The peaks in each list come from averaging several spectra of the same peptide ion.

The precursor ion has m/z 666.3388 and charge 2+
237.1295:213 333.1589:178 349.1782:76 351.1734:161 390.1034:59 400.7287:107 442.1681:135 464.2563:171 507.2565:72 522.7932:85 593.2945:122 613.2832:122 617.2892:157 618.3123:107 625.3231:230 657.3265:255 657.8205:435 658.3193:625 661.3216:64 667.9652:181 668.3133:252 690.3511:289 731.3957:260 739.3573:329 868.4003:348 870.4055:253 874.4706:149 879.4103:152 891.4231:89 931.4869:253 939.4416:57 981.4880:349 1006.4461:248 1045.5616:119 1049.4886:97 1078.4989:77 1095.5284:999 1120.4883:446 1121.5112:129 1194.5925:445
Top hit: HVNLENYLSSR (99%)
Modifications: none | Monoisotopic mass: 1330.6630 Da | Matched intensity: 59% | Order not shown by the fragments: S9-R11
Assignments:
* 349.1782 = y3
* 625.3231 = y5
* 739.3573 = y6
* 868.4003 = y7
* 981.4880 = y8
* 1095.5284 = y9
* 1194.5925 = y10
* 237.1295 = b2
* 351.1734 = b3
* 464.2563 = b4
* 593.2945 = b5
* 870.4055 = b7
* 1078.4989 = y9-NH3
* 333.1589 = b3-H2O
* 657.3265 = precursor-H2O^2
* 657.8205 = precursor-NH3^2
* 658.3193 = precursor-NH3^2 iso1

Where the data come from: Species sampled: Zea mays. Fragmentation was done with CID.